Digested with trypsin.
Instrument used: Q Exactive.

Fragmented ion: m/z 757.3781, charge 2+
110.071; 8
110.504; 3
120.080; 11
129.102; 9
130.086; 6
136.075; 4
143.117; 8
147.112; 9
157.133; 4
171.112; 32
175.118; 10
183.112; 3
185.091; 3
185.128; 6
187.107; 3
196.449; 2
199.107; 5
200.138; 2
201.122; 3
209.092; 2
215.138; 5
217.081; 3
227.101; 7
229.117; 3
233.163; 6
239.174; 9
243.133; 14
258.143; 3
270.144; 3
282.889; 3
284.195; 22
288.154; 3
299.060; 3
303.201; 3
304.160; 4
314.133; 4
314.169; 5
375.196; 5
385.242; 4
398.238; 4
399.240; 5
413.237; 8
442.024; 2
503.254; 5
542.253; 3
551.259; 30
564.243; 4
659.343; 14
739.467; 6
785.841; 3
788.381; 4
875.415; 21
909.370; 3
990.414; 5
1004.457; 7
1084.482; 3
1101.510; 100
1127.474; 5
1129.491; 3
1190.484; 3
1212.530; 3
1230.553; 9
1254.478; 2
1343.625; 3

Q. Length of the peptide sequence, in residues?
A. 14 amino acid residues.

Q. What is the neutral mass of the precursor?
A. (m/z − 1.00728) × 2 = 1512.742 Da.

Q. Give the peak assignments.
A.
| m/z | ion |
|---|---|
| 143.117 | a2 |
| 157.133 | internal AL-CO |
| 171.112 | b2 |
| 175.118 | y1 |
| 185.128 | internal AL |
| 199.107 | internal EP-CO |
| 209.092 | internal EP-H2O |
| 215.138 | internal LE-CO |
| 217.081 | internal ES |
| 227.101 | internal EP |
| 243.133 | internal LE |
| 284.195 | b3 |
| 304.160 | y2 |
| 314.133 | internal PES |
| 314.169 | internal ALE |
| 375.196 | y3 |
| 385.242 | a4 |
| 413.237 | b4 |
| 503.254 | y4 |
| 542.253 | y10-H2O++ |
| 551.259 | y10++ |
| 659.343 | y6 |
| 788.381 | y7 |
| 875.415 | y8 |
| 1004.457 | y9 |
| 1084.482 | y10-NH3 |
| 1101.510 | y10 |
| 1230.553 | y11 |
| 1343.625 | y12 |

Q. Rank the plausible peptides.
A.
#1 VALEPESEGVQAER 99%

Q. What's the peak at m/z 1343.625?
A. You are looking at y12 at m/z 1343.625, which corresponds to the last 12 residues (LEPESEGVQAER), charge 1+.

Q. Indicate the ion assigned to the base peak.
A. The signal at m/z 1101.510 corresponds to y10, namely the last 10 residues (PESEGVQAER), charge 1+.

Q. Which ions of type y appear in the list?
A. y1, y2, y3, y4, y6, y7, y8, y9, y10, y11 and y12.

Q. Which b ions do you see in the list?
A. b2, b3 and b4.